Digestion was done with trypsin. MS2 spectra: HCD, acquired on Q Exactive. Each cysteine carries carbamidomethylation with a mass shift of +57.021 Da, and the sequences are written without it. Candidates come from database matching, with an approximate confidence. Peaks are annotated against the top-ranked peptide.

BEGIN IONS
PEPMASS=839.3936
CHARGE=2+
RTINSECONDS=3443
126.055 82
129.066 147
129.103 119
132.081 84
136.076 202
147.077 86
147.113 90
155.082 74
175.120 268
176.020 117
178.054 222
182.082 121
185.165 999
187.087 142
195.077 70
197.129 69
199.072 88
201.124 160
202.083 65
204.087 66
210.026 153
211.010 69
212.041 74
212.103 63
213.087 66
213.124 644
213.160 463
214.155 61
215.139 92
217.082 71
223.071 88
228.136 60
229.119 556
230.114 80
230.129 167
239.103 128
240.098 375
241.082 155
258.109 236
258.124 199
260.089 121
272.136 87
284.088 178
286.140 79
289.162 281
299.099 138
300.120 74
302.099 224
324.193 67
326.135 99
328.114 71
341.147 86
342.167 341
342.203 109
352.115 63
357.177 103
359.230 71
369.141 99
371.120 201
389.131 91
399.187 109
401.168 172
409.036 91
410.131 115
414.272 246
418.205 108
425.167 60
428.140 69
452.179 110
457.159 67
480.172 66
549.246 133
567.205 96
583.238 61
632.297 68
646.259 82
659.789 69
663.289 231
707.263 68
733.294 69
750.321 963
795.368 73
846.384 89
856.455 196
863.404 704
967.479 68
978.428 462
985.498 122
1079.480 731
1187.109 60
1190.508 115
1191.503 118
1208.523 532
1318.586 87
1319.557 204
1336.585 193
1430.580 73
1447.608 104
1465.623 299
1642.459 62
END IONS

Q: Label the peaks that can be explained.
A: 175.120 y1 +R; 289.162 y2 +N; 418.205 y3 +E; 549.246 y4 +M; 663.289 y5 +N; 750.321 y6 +S; 863.404 y7 +I; 978.428 y8 +D; 1079.480 y9 +T; 1208.523 y10 +E; 1336.585 y11 +Q; 1465.623 y12 +E; 213.160 b2 +IV; 342.203 b3 +E; 272.136 y2-NH3; 646.259 y5-NH3; 733.294 y6-NH3; 846.384 y7-NH3; 1190.508 y10-H2O; 1191.503 y10-NH3; 1319.557 y11-NH3; 659.789 y11-H2O(2+); 1447.608 y12-H2O; 324.193 b3-H2O; 185.165 a2; 199.072 int TD-H2O; 201.124 int IS; 202.083 int SN; 217.082 int TD; 229.119 int VE; 230.114 int EQ-CO; 240.098 int EQ-H2O; 258.109 int EQ; 357.177 int VEQ

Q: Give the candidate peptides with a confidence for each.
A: IVEQETDISNMENR (0.99)

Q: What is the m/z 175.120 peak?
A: m/z 175.120 is labelled y1, which refers to the last residue (R), charge 1+.